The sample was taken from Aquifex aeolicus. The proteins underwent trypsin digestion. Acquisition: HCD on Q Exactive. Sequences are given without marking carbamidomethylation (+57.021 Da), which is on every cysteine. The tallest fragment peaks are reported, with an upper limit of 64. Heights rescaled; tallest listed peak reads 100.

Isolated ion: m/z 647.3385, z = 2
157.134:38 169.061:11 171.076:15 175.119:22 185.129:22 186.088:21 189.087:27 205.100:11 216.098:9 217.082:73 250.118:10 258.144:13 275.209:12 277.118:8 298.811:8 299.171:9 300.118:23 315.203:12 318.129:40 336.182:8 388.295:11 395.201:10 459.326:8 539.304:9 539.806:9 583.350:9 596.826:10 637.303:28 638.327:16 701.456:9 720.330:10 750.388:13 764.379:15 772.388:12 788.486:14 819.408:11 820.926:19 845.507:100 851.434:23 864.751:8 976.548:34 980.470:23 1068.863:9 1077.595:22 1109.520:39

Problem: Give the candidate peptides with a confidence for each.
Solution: TDTMGSLEALKK
Estimated confidence: 0.99

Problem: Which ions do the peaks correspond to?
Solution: 157.134 [AL-CO internal]; 185.129 [AL internal]; 189.087 [a2+]; 217.082 [b2+]; 258.144 [GSL internal]; 275.209 [y2+]; 300.118 [b3-H2O+]; 318.129 [b3+]; 388.295 [y3+]; 459.326 [y4+]; 539.304 [y10++]; 539.806 [y10++ isotope]; 638.327 [p-H2O++]; 701.456 [y6+]; 788.486 [y7+]; 845.507 [y8+]; 976.548 [y9+]; 1077.595 [y10+]

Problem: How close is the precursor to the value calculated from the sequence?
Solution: With a calculated m/z of 647.3396, the error comes to -1.7 ppm.

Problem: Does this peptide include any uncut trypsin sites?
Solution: 1: after K11.